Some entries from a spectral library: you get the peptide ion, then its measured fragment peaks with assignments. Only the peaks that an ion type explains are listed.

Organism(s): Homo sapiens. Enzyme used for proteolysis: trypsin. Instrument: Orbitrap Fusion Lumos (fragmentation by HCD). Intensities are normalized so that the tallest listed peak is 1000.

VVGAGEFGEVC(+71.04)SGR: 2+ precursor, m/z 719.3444
    129.07(45) [int. GA]
    129.10(80) [int. VG-CO]
    157.10(35) [int. VG]
    171.15(561) [a2]
    175.12(99) [y1]
    186.09(45) [int. GAG]
    187.07(99) [int. GE]
    199.14(193) [b2]
    228.13(72) [int. VGA]
    232.14(40) [y2]
    256.17(314) [b3]
    258.11(40) [int. AGE]
    285.16(46) [int. VGAG]
    286.14(28) [int. GEV]
    299.21(67) [a4]
    315.13(71) [int. GAGE]
    319.17(62) [y3]
    327.20(42) [b4]
    334.14(57) [int. GEF]
    463.21(52) [y8++]
    476.20(26) [y4-NH3]
    493.22(199) [y4]
    592.29(202) [y5]
    620.28(20) [y12++]
    669.81(28) [y13++]
    710.34(26) [parent-H2O++]
    710.83(23) [parent-NH3++]
    721.33(111) [y6]
    778.35(658) [y7]
    846.40(20) [b9]
    925.42(684) [y8]
    1036.46(26) [y9-H2O]
    1054.46(161) [y9]
    1093.48(38) [y10-H2O]
    1111.48(678) [y10]
    1182.52(141) [y11]
    1221.54(36) [y12-H2O]
    1222.52(27) [y12-NH3]
    1239.54(1000) [y12]
    1338.61(37) [y13]
Match probability: 90%